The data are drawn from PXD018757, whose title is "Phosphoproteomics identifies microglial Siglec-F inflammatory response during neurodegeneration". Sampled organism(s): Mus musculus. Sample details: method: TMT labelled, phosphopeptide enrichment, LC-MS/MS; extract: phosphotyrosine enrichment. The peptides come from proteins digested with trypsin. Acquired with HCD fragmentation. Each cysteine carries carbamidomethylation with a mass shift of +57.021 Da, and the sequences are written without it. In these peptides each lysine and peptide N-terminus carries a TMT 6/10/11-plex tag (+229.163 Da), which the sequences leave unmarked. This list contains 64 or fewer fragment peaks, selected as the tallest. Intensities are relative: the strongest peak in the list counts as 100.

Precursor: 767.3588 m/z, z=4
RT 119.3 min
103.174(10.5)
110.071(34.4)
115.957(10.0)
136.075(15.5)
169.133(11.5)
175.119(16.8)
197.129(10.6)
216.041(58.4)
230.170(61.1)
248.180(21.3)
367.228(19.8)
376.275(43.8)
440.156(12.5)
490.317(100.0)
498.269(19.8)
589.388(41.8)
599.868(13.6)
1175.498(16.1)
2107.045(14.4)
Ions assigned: 376.28 is y1; 490.32 is y2; 589.39 is y3; 367.23 is b1; 498.27 is b2; 169.13 is int(PV-CO); 197.13 is int(PV); 440.16 is int(PVY(ph)); 110.07 is Imm-H; 136.08 is Imm-Y; 216.04 is Imm-Y(ph); 230.17 is tag ion
Suggested sequence: HMLGEDDY(ph)TRPPEPVY(ph)STVNK
Confidence: tentative
Also possible: HMLGEDDYT(ph)RPPEPVY(ph)STVNK (doubtful); HMLGEDDY(ph)T(ph)RPPEPVYSTVNK (doubtful); HMLGEDDY(ph)TRPPEPVYS(ph)TVNK (doubtful)